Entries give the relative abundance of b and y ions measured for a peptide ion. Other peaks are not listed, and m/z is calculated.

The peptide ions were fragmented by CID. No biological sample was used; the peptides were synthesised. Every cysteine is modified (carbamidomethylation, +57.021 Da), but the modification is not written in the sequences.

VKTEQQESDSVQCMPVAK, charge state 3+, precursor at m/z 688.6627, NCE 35
m/z 218.150 intensidad 4 y2; m/z 228.171 intensidad 3 b2; m/z 273.159 intensidad 1 y5²⁺; m/z 317.218 intensidad 2 y3; m/z 329.218 intensidad 3 b3;
m/z 353.175 intensidad 4 y6²⁺; m/z 414.271 intensidad 39 y4; m/z 417.204 intensidad 21 y7²⁺; m/z 422.214 intensidad 2 b7²⁺; m/z 458.261 intensidad 4 b4;
m/z 465.730 intensidad 1 b8²⁺; m/z 466.738 intensidad 5 y8²⁺; m/z 510.254 intensidad 6 y9²⁺; m/z 523.243 intensidad 6 b9²⁺; m/z 545.312 intensidad 24 y5;
m/z 566.759 intensidad 10 b10²⁺; m/z 567.768 intensidad 11 y10²⁺; m/z 586.320 intensidad 6 b5; m/z 611.284 intensidad 6 y11²⁺; m/z 616.294 intensidad 40 b11²⁺;
m/z 675.805 intensidad 1 y12²⁺; m/z 680.323 intensidad 11 b12²⁺; m/z 705.342 intensidad 60 y6; m/z 714.378 intensidad 5 b6; m/z 739.834 intensidad 4 y13²⁺;
m/z 760.338 intensidad 21 b13²⁺; m/z 803.864 intensidad 2 y14²⁺; m/z 825.859 intensidad 37 b14²⁺; m/z 833.401 intensidad 100 y7; m/z 843.421 intensidad 7 b7;
m/z 868.385 intensidad 1 y15²⁺; m/z 874.385 intensidad 3 b15²⁺; m/z 918.909 intensidad 4 y16²⁺; m/z 923.919 intensidad 23 b16²⁺; m/z 930.453 intensidad 5 b8;
m/z 932.469 intensidad 8 y8; m/z 959.438 intensidad 41 b17²⁺; m/z 982.956 intensidad 1 y17²⁺; m/z 1019.501 intensidad 11 y9; m/z 1045.480 intensidad 8 b9;
m/z 1132.512 intensidad 11 b10; m/z 1134.528 intensidad 4 y10; m/z 1221.560 intensidad 1 y11; m/z 1231.580 intensidad 16 b11; m/z 1350.603 intensidad 1 y12;
m/z 1359.639 intensidad 2 b12; m/z 1519.669 intensidad 1 b13; m/z 1650.710 intensidad 1 b14

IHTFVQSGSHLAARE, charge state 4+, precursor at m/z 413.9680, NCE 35
m/z 126.079 intensidad 1 b2²⁺; m/z 148.060 intensidad 4 y1; m/z 188.103 intensidad 1 y3²⁺; m/z 250.137 intensidad 1 b4²⁺; m/z 251.150 intensidad 3 b2;
m/z 261.808 intensidad 1 y7³⁺; m/z 280.164 intensidad 2 y5²⁺; m/z 280.816 intensidad 1 y8³⁺; m/z 299.671 intensidad 15 b5²⁺; m/z 304.162 intensidad 2 y2;
m/z 309.826 intensidad 8 y9³⁺; m/z 348.693 intensidad 3 y6²⁺; m/z 352.512 intensidad 18 y10³⁺; m/z 363.700 intensidad 31 b6²⁺; m/z 365.517 intensidad 3 b10³⁺;
m/z 375.199 intensidad 4 y3; m/z 385.535 intensidad 4 y11³⁺; m/z 392.209 intensidad 19 y7²⁺; m/z 403.212 intensidad 5 b11³⁺; m/z 407.216 intensidad 2 b7²⁺;
m/z 420.720 intensidad 22 y8²⁺; m/z 434.558 intensidad 1 y12³⁺; m/z 446.236 intensidad 3 y4; m/z 450.570 intensidad 1 b13³⁺; m/z 464.236 intensidad 100 y9²⁺;
m/z 468.241 intensidad 10 y13³⁺; m/z 479.243 intensidad 3 b9²⁺; m/z 499.266 intensidad 19 b4; m/z 502.604 intensidad 7 b14³⁺; m/z 513.927 intensidad 5 y14³⁺;
m/z 528.265 intensidad 30 y10²⁺; m/z 547.773 intensidad 8 b10²⁺; m/z 559.320 intensidad 1 y5; m/z 598.335 intensidad 15 b5; m/z 604.315 intensidad 1 b11²⁺;
m/z 651.333 intensidad 1 y12²⁺; m/z 696.379 intensidad 1 y6; m/z 701.857 intensidad 1 y13²⁺; m/z 726.393 intensidad 1 b6; m/z 753.402 intensidad 1 b14²⁺;
m/z 783.411 intensidad 1 y7; m/z 813.425 intensidad 1 b7; m/z 840.432 intensidad 1 y8; m/z 927.464 intensidad 1 y9; m/z 957.479 intensidad 1 b9

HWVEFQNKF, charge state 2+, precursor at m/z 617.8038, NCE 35
m/z 294.181 intensidad 9 y2; m/z 324.146 intensidad 89 b2; m/z 342.179 intensidad 1 y5²⁺; m/z 350.166 intensidad 1 b5²⁺; m/z 408.224 intensidad 13 y3;
m/z 414.195 intensidad 1 b6²⁺; m/z 423.214 intensidad 15 b3; m/z 456.235 intensidad 1 y7²⁺; m/z 471.217 intensidad 6 b7²⁺; m/z 535.264 intensidad 15 b8²⁺;
m/z 536.283 intensidad 8 y4; m/z 549.274 intensidad 16 y8²⁺; m/z 552.257 intensidad 40 b4; m/z 683.351 intensidad 20 y5; m/z 699.325 intensidad 20 b5;
m/z 812.394 intensidad 28 y6; m/z 827.383 intensidad 49 b6; m/z 911.462 intensidad 100 y7; m/z 941.426 intensidad 33 b7; m/z 1069.521 intensidad 7 b8;
m/z 1097.542 intensidad 36 y8

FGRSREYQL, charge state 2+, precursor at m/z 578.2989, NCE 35
m/z 205.097 intensidad 2 b2; m/z 260.160 intensidad 3 y2; m/z 302.669 intensidad 13 b5²⁺; m/z 361.198 intensidad 15 b3; m/z 367.191 intensidad 58 b6²⁺;
m/z 423.224 intensidad 5 y3; m/z 448.722 intensidad 65 b7²⁺; m/z 476.254 intensidad 11 y7²⁺; m/z 504.765 intensidad 28 y8²⁺; m/z 512.752 intensidad 100 b8²⁺;
m/z 552.266 intensidad 6 y4; m/z 604.331 intensidad 13 b5; m/z 708.367 intensidad 5 y5; m/z 733.374 intensidad 5 b6; m/z 795.400 intensidad 29 y6;
m/z 896.437 intensidad 5 b7; m/z 1008.522 intensidad 6 y8; m/z 1024.496 intensidad 1 b8

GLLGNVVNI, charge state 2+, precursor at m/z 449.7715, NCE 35
m/z 132.102 intensidad 16 y1; m/z 171.113 intensidad 8 b2; m/z 246.145 intensidad 100 y2; m/z 284.197 intensidad 20 b3; m/z 341.218 intensidad 7 b4;
m/z 345.213 intensidad 61 y3; m/z 444.282 intensidad 19 y4; m/z 455.261 intensidad 17 b5; m/z 554.330 intensidad 47 b6; m/z 558.325 intensidad 6 y5;
m/z 615.346 intensidad 25 y6; m/z 653.398 intensidad 49 b7; m/z 728.430 intensidad 15 y7; m/z 767.441 intensidad 43 b8

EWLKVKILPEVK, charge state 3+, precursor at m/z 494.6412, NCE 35
m/z 147.113 intensidad 4 y1; m/z 236.642 intensidad 3 y4²⁺; m/z 246.181 intensidad 100 y2; m/z 279.158 intensidad 1 b4²⁺; m/z 293.184 intensidad 3 y5²⁺;
m/z 316.129 intensidad 2 b2; m/z 328.692 intensidad 1 b5²⁺; m/z 349.726 intensidad 5 y6²⁺; m/z 375.224 intensidad 1 y3; m/z 392.739 intensidad 1 b6²⁺;
m/z 413.773 intensidad 6 y7²⁺; m/z 429.213 intensidad 1 b3; m/z 449.281 intensidad 1 b7²⁺; m/z 463.308 intensidad 7 y8²⁺; m/z 472.277 intensidad 48 y4;
m/z 505.823 intensidad 1 b8²⁺; m/z 527.355 intensidad 24 y9²⁺; m/z 554.350 intensidad 2 b9²⁺; m/z 557.308 intensidad 1 b4; m/z 583.897 intensidad 30 y10²⁺;
m/z 585.361 intensidad 15 y5; m/z 618.871 intensidad 36 b10²⁺; m/z 656.377 intensidad 1 b5; m/z 668.405 intensidad 5 b11²⁺; m/z 698.445 intensidad 14 y6;
m/z 784.472 intensidad 1 b6; m/z 826.540 intensidad 1 y7; m/z 897.556 intensidad 1 b7; m/z 925.608 intensidad 1 y8; m/z 1010.640 intensidad 1 b8;
m/z 1107.693 intensidad 1 b9

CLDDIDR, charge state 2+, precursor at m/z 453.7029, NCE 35
m/z 175.119 intensidad 9 y1; m/z 274.122 intensidad 21 b2; m/z 290.146 intensidad 12 y2; m/z 317.146 intensidad 1 y5²⁺; m/z 373.688 intensidad 2 y6²⁺;
m/z 389.149 intensidad 11 b3; m/z 403.230 intensidad 13 y3; m/z 504.176 intensidad 7 b4; m/z 518.257 intensidad 18 y4; m/z 617.260 intensidad 3 b5;
m/z 633.284 intensidad 100 y5; m/z 732.287 intensidad 8 b6; m/z 746.368 intensidad 3 y6

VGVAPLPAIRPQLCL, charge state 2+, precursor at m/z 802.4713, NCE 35
m/z 256.166 intensidad 3 b3; m/z 292.133 intensidad 3 y2; m/z 327.203 intensidad 7 b4; m/z 405.217 intensidad 2 y3; m/z 424.255 intensidad 1 b5;
m/z 450.260 intensidad 1 y7²⁺; m/z 487.811 intensidad 1 b10²⁺; m/z 533.275 intensidad 1 y4; m/z 534.305 intensidad 19 y9²⁺; m/z 537.340 intensidad 25 b6;
m/z 590.847 intensidad 1 y10²⁺; m/z 600.367 intensidad 1 b12²⁺; m/z 630.328 intensidad 11 y5; m/z 634.392 intensidad 1 b7; m/z 639.374 intensidad 52 y11²⁺;
m/z 656.909 intensidad 4 b13²⁺; m/z 674.892 intensidad 33 y12²⁺; m/z 705.429 intensidad 5 b8; m/z 724.426 intensidad 3 y13²⁺; m/z 736.924 intensidad 22 b14²⁺;
m/z 752.937 intensidad 1 y14²⁺; m/z 786.429 intensidad 24 y6; m/z 818.513 intensidad 10 b9; m/z 899.513 intensidad 7 y7; m/z 970.550 intensidad 3 y8;
m/z 974.615 intensidad 11 b10; m/z 1067.603 intensidad 100 y9; m/z 1071.667 intensidad 1 b11; m/z 1180.687 intensidad 4 y10; m/z 1199.726 intensidad 3 b12;
m/z 1277.740 intensidad 70 y11; m/z 1312.810 intensidad 9 b13; m/z 1348.777 intensidad 3 y12; m/z 1447.845 intensidad 1 y13; m/z 1504.867 intensidad 1 y14

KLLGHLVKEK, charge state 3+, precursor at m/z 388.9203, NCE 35
m/z 147.113 intensidad 7 y1; m/z 178.139 intensidad 1 b3²⁺; m/z 242.186 intensidad 4 b2; m/z 252.163 intensidad 3 y4²⁺; m/z 275.179 intensidad 5 b5²⁺;
m/z 276.155 intensidad 1 y2; m/z 308.705 intensidad 5 y5²⁺; m/z 331.721 intensidad 8 b6²⁺; m/z 355.270 intensidad 3 b3; m/z 377.235 intensidad 100 y6²⁺;
m/z 381.255 intensidad 1 b7²⁺; m/z 404.250 intensidad 3 y3; m/z 405.745 intensidad 2 y7²⁺; m/z 412.292 intensidad 5 b4; m/z 445.303 intensidad 5 b8²⁺;
m/z 462.287 intensidad 20 y8²⁺; m/z 503.319 intensidad 7 y4; m/z 509.824 intensidad 30 b9²⁺; m/z 518.829 intensidad 40 y9²⁺; m/z 549.351 intensidad 3 b5;
m/z 616.403 intensidad 2 y5; m/z 662.435 intensidad 1 b6; m/z 753.462 intensidad 1 y6; m/z 761.503 intensidad 1 b7; m/z 810.483 intensidad 1 y7;
m/z 889.598 intensidad 1 b8; m/z 923.567 intensidad 1 y8

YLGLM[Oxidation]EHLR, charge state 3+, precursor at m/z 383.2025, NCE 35
m/z 144.605 intensidad 1 y2²⁺; m/z 175.119 intensidad 1 y1; m/z 213.135 intensidad 1 y3²⁺; m/z 277.155 intensidad 13 b2; m/z 288.203 intensidad 1 y2;
m/z 334.176 intensidad 1 b3; m/z 351.174 intensidad 1 y5²⁺; m/z 407.716 intensidad 1 y6²⁺; m/z 425.262 intensidad 1 y3; m/z 436.226 intensidad 100 y7²⁺;
m/z 447.260 intensidad 1 b4; m/z 487.244 intensidad 1 b8²⁺; m/z 492.768 intensidad 7 y8²⁺; m/z 554.305 intensidad 1 y4; m/z 594.296 intensidad 1 b5;
m/z 701.340 intensidad 1 y5

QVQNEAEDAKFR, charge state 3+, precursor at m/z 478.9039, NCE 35
m/z 175.119 intensidad 1 y1; m/z 225.645 intensidad 2 y3²⁺; m/z 228.134 intensidad 4 b2; m/z 261.163 intensidad 17 y4²⁺; m/z 318.677 intensidad 11 y5²⁺;
m/z 322.187 intensidad 3 y2; m/z 356.193 intensidad 1 b3; m/z 383.198 intensidad 14 y6²⁺; m/z 418.717 intensidad 60 y7²⁺; m/z 450.282 intensidad 2 y3;
m/z 470.236 intensidad 10 b4; m/z 483.238 intensidad 6 y8²⁺; m/z 521.319 intensidad 2 y4; m/z 540.259 intensidad 100 y9²⁺; m/z 557.262 intensidad 1 b10²⁺;
m/z 599.278 intensidad 2 b5; m/z 604.289 intensidad 81 y10²⁺; m/z 636.346 intensidad 3 y5; m/z 670.315 intensidad 1 b6; m/z 765.389 intensidad 1 y6;
m/z 799.358 intensidad 1 b7; m/z 836.426 intensidad 1 y7; m/z 914.385 intensidad 1 b8